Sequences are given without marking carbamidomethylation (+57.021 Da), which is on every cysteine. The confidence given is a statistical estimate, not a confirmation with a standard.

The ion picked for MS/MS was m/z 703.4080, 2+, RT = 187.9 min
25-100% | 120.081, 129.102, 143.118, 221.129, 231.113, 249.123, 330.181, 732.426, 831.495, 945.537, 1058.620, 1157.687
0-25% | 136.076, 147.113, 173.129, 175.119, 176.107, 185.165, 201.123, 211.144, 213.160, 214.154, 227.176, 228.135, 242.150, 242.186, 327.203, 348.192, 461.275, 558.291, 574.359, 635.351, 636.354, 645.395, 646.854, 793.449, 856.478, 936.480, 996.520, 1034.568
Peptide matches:
1) FTVLNVSALNSLK [99%]
Mods: none
Elemental formula: C64H108N16O19
Mass error: +2.7 ppm
Bonds covered: 9 of 12
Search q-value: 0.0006
Ion assignments: 732.43 is y7 | 945.54 is b9 | 330.18 is b3-H2O | 231.11 is b2-H2O | 1058.62 is y10 | 120.08 is immonium F | 249.12 is b2 | 831.50 is y8 | 221.13 is a2 | 1157.69 is y11 | 129.10 is y1-H2O | 348.19 is b3 | 461.28 is b4 | 645.40 is y6 | 201.12 is TV internal | 185.17 is VL-CO internal | 228.14 is LN internal | 327.20 is VLN internal | 574.36 is y5 | 213.16 is VL internal | 242.19 is y2-H2O | 173.13 is TV-CO internal | 558.29 is b5-NH3 | 147.11 is y1

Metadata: Sample conditions: organism: Synechococcus; treatment: cyanophage infection. Protease used: trypsin. Instrument = Q Exactive; fragmentation = HCD.